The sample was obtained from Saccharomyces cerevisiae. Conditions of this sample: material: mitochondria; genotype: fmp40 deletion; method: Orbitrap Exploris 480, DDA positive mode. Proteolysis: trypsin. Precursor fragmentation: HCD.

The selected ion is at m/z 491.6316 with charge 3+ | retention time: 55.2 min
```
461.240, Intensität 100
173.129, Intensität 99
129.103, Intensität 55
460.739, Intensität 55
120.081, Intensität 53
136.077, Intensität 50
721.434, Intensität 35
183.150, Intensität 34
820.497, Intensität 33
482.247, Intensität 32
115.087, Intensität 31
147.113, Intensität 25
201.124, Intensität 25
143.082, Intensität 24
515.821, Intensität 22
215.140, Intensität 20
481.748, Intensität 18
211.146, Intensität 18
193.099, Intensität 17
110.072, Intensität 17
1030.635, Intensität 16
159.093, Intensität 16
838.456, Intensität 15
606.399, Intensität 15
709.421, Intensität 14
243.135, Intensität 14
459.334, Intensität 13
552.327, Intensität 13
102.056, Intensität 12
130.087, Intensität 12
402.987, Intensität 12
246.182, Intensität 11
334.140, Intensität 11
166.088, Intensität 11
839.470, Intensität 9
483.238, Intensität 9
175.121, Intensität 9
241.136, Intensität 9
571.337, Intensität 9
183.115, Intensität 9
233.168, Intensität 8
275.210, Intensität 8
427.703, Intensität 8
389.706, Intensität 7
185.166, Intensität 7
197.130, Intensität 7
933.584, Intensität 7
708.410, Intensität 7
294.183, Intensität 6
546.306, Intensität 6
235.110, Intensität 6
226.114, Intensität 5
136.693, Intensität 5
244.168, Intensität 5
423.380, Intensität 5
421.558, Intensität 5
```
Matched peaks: 102.056 (imm(E)) | 120.081 (imm(F)) | 129.103 (y1-H2O) | 130.087 (y1-NH3) | 147.113 (y1) | 173.129 (a2) | 183.115 (b2-H2O) | 201.124 (b2) | 275.210 (y2) | 334.140 (internal N(deam)FA) | 459.334 (y4) | 515.821 (y9++) | 571.337 (y10-H2O++) | 606.399 (y5) | 721.434 (y6) | 820.497 (y7) | 933.584 (y8) | 1030.635 (y9)
Likeliest peptide: SIIEPIVN(deam)FALKK [firm, 99%]
Mods: deamidation on N8
Calculated mass: 1471.8650 Da
Measured neutral mass: 1471.873 Da
Order taken from the database: S1-I2, I3-E4, A10-L11